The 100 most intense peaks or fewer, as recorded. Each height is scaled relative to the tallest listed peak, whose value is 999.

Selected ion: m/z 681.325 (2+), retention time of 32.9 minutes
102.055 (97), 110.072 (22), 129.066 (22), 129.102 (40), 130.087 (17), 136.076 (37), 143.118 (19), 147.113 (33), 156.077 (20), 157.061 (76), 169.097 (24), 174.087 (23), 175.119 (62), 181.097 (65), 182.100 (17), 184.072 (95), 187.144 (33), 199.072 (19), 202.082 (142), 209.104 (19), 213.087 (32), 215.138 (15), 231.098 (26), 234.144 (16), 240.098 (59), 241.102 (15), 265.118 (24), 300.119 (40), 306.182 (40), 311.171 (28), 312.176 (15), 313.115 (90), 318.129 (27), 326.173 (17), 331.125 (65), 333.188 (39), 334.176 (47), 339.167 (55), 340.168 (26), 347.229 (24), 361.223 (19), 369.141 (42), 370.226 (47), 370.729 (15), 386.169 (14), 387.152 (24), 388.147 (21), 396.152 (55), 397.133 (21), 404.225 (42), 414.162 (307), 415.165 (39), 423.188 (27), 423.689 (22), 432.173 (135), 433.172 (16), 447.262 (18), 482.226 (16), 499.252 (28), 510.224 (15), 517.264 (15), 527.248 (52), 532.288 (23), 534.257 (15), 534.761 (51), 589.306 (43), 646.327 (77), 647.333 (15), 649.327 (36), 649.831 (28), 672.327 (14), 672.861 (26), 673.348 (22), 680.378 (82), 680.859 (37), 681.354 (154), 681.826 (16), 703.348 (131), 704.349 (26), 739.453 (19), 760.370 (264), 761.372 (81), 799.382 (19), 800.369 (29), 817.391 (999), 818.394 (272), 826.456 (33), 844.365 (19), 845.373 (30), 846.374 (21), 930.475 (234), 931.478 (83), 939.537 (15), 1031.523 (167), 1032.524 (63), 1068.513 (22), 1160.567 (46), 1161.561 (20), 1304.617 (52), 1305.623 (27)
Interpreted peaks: y1 +R = 175.119, y3 +GT = 333.188, y4 +A = 404.225, y6 +GA = 532.288, y7 +G = 589.306, y8 +G = 646.327, y9 +G = 703.348, y10 +G = 760.370, y11 +G = 817.391, y12 +L = 930.475, y13 +T = 1031.523, y14 +E = 1160.567, b2 +[Carbamidomethyl]-GS = 202.082, b3 +E = 331.125, b4 +T = 432.173, y11-H2O = 799.382, y11-NH3 = 800.369, b2-H2O = 184.072, b3-H2O = 313.115, b4-H2O = 414.162, b5-H2O = 527.248, a2 = 174.087, GA internal = 129.066, TL-CO internal = 187.144, ET-H2O internal = 213.087, TL internal = 215.138, ET internal = 231.098, SET-H2O internal = 300.119, SET internal = 318.129, Imm-E = 102.055, b4-H2O isotope = 415.165, b4 isotope = 433.172, y8 isotope = 647.333, y9 isotope = 704.349, y10 isotope = 761.372, y11 isotope = 818.394, y12 isotope = 931.478, y13 isotope = 1032.524, y14 isotope = 1161.561
Top hit: [Carbamidomethyl]-GSETLGGGGGGAAGTR
Confidence: likely
Observed mass: 1360.635 Da

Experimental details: The sample under study is from Mus musculus. Conditions of this sample: genotype: wild type. The sample was digested using trypsin. Acquisition details: instrument Q Exactive Plus, fragmentation HCD.